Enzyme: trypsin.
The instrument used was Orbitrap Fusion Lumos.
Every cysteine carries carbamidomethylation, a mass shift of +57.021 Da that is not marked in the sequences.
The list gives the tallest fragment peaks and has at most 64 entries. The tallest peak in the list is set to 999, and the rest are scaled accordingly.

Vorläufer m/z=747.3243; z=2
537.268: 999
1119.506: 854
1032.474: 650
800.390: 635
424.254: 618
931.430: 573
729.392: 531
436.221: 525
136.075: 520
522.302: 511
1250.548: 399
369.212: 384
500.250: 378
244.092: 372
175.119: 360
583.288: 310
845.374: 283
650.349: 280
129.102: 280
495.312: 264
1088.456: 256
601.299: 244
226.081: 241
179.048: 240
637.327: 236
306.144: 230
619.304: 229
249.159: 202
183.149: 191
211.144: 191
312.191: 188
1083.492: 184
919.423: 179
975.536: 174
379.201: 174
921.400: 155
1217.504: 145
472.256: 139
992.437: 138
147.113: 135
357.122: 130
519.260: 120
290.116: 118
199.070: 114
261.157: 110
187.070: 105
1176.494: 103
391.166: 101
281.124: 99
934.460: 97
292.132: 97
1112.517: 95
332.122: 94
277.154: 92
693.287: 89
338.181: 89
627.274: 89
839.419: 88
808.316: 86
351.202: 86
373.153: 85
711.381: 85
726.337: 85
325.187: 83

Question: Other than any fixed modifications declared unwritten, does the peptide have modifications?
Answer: Modifications to report: none.

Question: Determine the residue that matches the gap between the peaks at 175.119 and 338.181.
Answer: The spacing comes out at 163.062. That corresponds to tyrosine (Y), residue mass 163.063.

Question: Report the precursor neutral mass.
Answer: Multiplying (m/z − 1.00728) by 2 gives a neutral mass of 1492.634 Da.

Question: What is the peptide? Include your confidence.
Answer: ENMSTMYDLAYR (confident)

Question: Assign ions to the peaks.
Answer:
136.08,imm. Y
175.12,y1
226.08,b2-18
244.09,b2
338.18,y2
357.12,b3-18
522.30,y4
637.33,y5
800.39,y6
931.43,y7
1032.47,y8
1119.51,y9
1250.55,y10

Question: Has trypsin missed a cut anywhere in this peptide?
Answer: No, none.

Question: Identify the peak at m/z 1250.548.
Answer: m/z: 1250.548 | Ion: y10 | Description: the last 10 residues (MSTMYDLAYR), charge 1+